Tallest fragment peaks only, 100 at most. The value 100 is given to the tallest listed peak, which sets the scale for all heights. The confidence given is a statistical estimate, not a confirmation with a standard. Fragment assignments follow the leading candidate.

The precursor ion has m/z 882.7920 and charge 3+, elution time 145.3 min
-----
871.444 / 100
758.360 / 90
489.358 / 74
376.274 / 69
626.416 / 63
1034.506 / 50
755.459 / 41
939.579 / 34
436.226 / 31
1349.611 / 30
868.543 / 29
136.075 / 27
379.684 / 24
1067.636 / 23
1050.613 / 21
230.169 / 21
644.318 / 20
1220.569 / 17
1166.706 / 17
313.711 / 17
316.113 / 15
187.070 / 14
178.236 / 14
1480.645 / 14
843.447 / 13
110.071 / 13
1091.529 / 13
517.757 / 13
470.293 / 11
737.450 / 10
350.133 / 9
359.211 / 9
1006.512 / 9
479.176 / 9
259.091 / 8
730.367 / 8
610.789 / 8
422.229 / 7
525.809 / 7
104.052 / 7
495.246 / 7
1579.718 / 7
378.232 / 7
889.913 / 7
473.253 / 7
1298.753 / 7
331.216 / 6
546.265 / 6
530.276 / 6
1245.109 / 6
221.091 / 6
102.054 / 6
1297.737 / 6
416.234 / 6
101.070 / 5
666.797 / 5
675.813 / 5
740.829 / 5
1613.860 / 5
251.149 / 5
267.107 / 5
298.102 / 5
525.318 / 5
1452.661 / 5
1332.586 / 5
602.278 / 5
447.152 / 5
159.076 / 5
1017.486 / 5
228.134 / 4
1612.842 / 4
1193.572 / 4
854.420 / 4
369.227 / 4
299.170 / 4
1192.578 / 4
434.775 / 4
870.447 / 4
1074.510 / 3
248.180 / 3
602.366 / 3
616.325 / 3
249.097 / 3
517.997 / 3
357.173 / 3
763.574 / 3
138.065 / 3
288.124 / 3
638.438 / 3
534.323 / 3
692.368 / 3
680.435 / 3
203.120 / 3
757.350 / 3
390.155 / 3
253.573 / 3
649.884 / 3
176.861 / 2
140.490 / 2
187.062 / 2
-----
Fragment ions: 376.274 (y1), 489.358 (y2), 626.416 (y3), 313.711 (y3^2), 755.459 (y4), 378.232 (y4^2), 868.543 (y5), 434.775 (y5^2), 939.579 (y6), 470.293 (y6^2), 1067.636 (y7), 534.323 (y7^2), 1166.706 (y8), 1297.737 (y9), 1612.842 (y12), 359.211 (b1), 416.234 (b2), 473.253 (b3), 530.276 (b4), 644.318 (b5), 758.360 (b6), 871.444 (b7), 1034.506 (b8), 1091.529 (b9), 1220.569 (b10), 1349.611 (b11), 1480.645 (b12), 1579.718 (b13), 737.450 (y4-H2O), 369.227 (y4-H2O^2), 1050.613 (y7-NH3), 525.318 (y7-H2O^2), 525.809 (y7-NH3^2), 854.420 (b7-NH3), 1017.486 (b8-NH3), 1074.510 (b9-NH3), 1332.586 (b11-NH3), 331.216 (a1), 616.325 (a5), 730.367 (a6), 843.447 (a7), 1006.512 (a8), 1192.578 (a10), 1452.661 (a12), 159.076 (int. GE-CO), 187.070 (int. GE), 221.091 (int. YG), 228.134 (int. NL), 249.097 (int. EH-H2O), 251.149 (int. HL), 259.091 (int. EE), 267.107 (int. EH), 298.102 (int. GEE-H2O), 299.170 (int. VQA), 316.113 (int. GEE), 350.133 (int. YGE), 447.152 (int. GEEM), 479.176 (int. YGEE), 101.070 (imm Q), 102.054 (imm E), 104.052 (imm M), 110.071 (imm H), 136.075 (imm Y), 230.169 (whole tag), 1193.572 (a10 13C)
Top candidate: [TMT6plex]-EGGGNNLYGEEMVQALEHLK[TMT6plex]
Assignment confidence: very strong
Other contenders: nothing close
PTMs: a TMT 6/10/11-plex tag on the N-terminus and a TMT 6/10/11-plex tag on K20; Calculated mass: 2645.3525 Da; Precursor mass error: +0.6 ppm; Intensity explained: 83%; From protein: Glutathione synthetase (GSS, A0ABI8A7W8); Protein positions: 368-387; Organism: Felis catus; Observed mass: 2645.354 Da; Order not shown by the fragments: none

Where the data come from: The sample was obtained from Felis catus. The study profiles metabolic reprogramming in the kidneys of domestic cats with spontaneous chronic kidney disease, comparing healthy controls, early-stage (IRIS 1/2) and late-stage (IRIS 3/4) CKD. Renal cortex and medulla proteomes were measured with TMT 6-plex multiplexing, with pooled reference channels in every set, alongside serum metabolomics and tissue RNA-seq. Recorded for this sample: material: kidney cortex. Protease used: trypsin. Note that the instrument was Orbitrap Fusion Lumos.